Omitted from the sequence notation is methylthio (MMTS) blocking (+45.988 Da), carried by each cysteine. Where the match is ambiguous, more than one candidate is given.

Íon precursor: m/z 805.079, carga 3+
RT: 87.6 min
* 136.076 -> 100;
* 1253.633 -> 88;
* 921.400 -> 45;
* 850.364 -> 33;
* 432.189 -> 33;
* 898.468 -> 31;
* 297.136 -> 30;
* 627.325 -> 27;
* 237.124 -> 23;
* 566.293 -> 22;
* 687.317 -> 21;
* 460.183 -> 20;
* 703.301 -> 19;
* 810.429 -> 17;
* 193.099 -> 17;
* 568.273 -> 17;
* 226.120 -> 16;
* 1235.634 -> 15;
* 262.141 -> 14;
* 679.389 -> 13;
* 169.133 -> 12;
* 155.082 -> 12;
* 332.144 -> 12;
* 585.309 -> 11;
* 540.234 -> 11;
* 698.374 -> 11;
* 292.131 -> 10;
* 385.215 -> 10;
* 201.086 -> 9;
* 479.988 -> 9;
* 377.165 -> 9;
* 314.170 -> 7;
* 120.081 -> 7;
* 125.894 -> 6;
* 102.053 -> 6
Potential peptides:
1. QTQNILAEYVPGAAFMLGFSQK - probable, 90%
Intensity explained: 56% | Backbone bonds with an ion: 7 of 21 | Stretches of unproven order: Q1-I5, A7-E8, Y9-V10, P11-F15, G18-K22
Assigned peaks:
* 136.076 -> 100 Imm-Y;
* 1253.633 -> 88 y(12);
* 921.400 -> 45 ?;
* 850.364 -> 33 ?;
* 432.189 -> 33 ?;
* 898.468 -> 31 b(8);
* 297.136 -> 30 ?;
* 627.325 -> 27 y(12)^2+;
* 237.124 -> 23 ?;
* 566.293 -> 22 y(5);
* 687.317 -> 21 ?;
* 460.183 -> 20 ?;
* 703.301 -> 19 ?;
* 810.429 -> 17 y(7);
* 193.099 -> 17 ?;
* 568.273 -> 17 b(5)-NH3;
* 226.120 -> 16 internal PGA;
* 1235.634 -> 15 y(12)-H2O;
* 262.141 -> 14 ?;
* 679.389 -> 13 y(6);
* 169.133 -> 12 ?;
* 155.082 -> 12 internal PG;
* 332.144 -> 12 ?;
* 585.309 -> 11 b(5);
* 540.234 -> 11 ?;
* 698.374 -> 11 b(6);
* 292.131 -> 10 internal GFS;
* 385.215 -> 10 ?;
* 201.086 -> 9 internal AE;
* 479.988 -> 9 ?;
* 377.165 -> 9 ?;
* 314.170 -> 7 internal LAE;
* 120.081 -> 7 Imm-F;
* 125.894 -> 6 ?;
* 102.053 -> 6 ?

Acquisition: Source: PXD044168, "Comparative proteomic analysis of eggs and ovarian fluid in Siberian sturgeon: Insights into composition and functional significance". organism=Acipenser baerii. The protease used was trypsin. Instrument = Orbitrap Exploris 480.